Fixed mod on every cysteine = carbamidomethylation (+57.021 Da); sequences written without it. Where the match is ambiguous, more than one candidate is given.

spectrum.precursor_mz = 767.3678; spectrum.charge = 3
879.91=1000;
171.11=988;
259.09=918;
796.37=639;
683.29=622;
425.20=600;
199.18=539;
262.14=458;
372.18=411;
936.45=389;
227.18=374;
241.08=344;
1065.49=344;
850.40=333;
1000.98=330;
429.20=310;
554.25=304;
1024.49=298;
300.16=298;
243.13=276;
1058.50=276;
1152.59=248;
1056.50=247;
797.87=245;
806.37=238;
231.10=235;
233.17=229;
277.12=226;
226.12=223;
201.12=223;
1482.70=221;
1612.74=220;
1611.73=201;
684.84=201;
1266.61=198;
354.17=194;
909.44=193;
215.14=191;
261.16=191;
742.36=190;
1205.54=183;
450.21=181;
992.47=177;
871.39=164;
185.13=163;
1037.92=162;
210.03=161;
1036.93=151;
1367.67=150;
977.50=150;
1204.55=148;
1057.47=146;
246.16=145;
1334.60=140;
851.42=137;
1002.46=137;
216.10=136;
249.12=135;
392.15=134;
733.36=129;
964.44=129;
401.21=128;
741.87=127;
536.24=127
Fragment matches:
* 262.14 = y2 +DK
* 425.20 = y3 +Y
* 554.25 = y4 +E
* 683.29 = y5 +E
* 796.37 = y6 +I
* 909.44 = y7 +I
* 1024.49 = y8 +D
* 1152.59 = y9 +K
* 1266.61 = y10 +N
* 1367.67 = y11 +T
* 1482.70 = y12 +D
* 741.87 = y12++
* 1611.73 = y13 +E
* 806.37 = y13++
* 879.91 = y14++ +F
* 936.45 = y15++ +I
* 1000.98 = y16++ +E
* 1065.49 = y17++ +E
* 171.11 = b2 +GI
* 300.16 = b3 +E
* 429.20 = b4 +E
* 536.24 = y4-H2O
* 797.87 = y13-NH3++
* 871.39 = y14-NH3++
* 992.47 = y16-NH3++
* 1056.50 = y17-H2O++
* 199.18 = int(II-CO)
* 215.14 = int(IE-CO)
* 216.10 = int(TN)
* 227.18 = int(II)
* 231.10 = int(EE-CO)
* 233.17 = int(IF-CO)
* 241.08 = int(EE-H2O)
* 243.13 = int(IE)
* 249.12 = int(FE-CO)
* 259.09 = int(EE)
* 261.16 = int(IF)
* 277.12 = int(FE)
* 354.17 = int(IEE-H2O)
* 372.18 = int(IEE)
* 392.15 = int(FED)
* 742.36 = y12++ isotope
* 1612.74 = y13 isotope
Call: GIEEIFEDTNKDIIEEYDK
Certainty: high
Mods: none
Calculated monoisotopic mass: 2299.0744 Da
Matched intensity: 79%
Bonds covered: 16 of 18
Measured neutral mass: 2299.082 Da

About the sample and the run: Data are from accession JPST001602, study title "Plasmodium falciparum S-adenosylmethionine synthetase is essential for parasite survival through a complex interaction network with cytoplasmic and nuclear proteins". Sample conditions: organism: Plasmodium falciparum; strain: NF54; extract: streptavidin pull-down of biotinylated proteins; method: nanoLC-MS/MS Orbitrap Exploris 480 DDA positive mode. Digest: trypsin. MS/MS fragmentation: HCD.